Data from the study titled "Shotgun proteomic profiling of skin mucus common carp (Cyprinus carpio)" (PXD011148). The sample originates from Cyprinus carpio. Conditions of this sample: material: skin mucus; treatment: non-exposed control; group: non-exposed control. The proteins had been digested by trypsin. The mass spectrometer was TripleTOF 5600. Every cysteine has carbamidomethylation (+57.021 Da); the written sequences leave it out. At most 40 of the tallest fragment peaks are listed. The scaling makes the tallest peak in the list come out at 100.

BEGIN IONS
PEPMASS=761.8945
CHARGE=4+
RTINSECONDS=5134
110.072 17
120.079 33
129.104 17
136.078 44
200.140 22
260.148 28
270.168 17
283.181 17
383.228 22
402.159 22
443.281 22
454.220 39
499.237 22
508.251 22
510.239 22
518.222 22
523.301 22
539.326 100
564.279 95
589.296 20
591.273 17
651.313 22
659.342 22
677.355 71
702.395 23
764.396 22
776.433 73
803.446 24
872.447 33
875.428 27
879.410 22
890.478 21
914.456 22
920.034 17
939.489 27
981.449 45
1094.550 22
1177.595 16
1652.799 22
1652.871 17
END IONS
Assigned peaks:
| m/z | ion |
|---|---|
| 564.279 | y(5) |
| 677.355 | y(6) |
| 776.433 | y(7) |
| 939.489 | y(8) |
| 1652.871 | b(17) |
| 659.342 | y(6)-H2O |
| 110.072 | imm. H |
| 136.078 | imm. Y |
Matches:
#1 TLTGSVIDSGDGVTHVIPVAEGYVIGSCIK	weak, 60%
Measured neutral mass: 3043.549 Da